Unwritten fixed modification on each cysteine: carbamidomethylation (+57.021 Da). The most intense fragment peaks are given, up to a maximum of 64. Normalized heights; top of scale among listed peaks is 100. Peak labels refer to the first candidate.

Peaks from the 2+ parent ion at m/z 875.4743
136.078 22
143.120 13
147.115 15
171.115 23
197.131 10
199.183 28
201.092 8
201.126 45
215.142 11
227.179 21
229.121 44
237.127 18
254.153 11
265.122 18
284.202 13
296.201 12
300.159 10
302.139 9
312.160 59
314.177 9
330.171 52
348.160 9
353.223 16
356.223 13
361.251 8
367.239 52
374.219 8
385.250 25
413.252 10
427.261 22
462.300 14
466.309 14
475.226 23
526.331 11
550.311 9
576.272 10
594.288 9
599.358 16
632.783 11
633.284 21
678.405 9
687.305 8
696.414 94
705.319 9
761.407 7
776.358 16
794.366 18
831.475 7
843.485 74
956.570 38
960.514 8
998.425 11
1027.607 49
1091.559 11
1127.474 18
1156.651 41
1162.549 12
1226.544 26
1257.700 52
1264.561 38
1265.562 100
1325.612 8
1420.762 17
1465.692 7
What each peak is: imm Y 136.078; y1+ 147.115; int LT-H2O 197.131; a2+ 201.126; int LT 215.142; b2+ 229.121; int TY-CO 237.127; int TY 265.122; int TEA 302.139; b3-H2O+ 312.160; int EAI 314.177; b3+ 330.171; y3+ 361.251; y4+ 462.300; b4-H2O+ 475.226; b5-H2O+ 576.272; b5+ 594.288; y5+ 599.358; y6-H2O+ 678.405; y6+ 696.414; b6-H2O+ 705.319; y13++ 761.407; b7-H2O+ 776.358; b7+ 794.366; y7+ 843.485; y8+ 956.570; y9+ 1027.607; y10+ 1156.651; y11+ 1257.700; y12+ 1420.762
First choice: DLTYTEAIFPHTTLK, 90%
Molecular formula: C81H124N18O25
Explained intensity: 57%
Bonds covered: 12 of 14
Measured neutral mass: 1748.934 Da
Order not fixed by the main ion series: D1-L2, T13-L14

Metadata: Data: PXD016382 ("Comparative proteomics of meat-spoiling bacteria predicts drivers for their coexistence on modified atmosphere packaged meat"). The sample: material: bacterial cells; medium: meat simulation medium; time: exponential growth phase. Digestion enzyme: trypsin. Acquired on Q Exactive HF-X with HCD.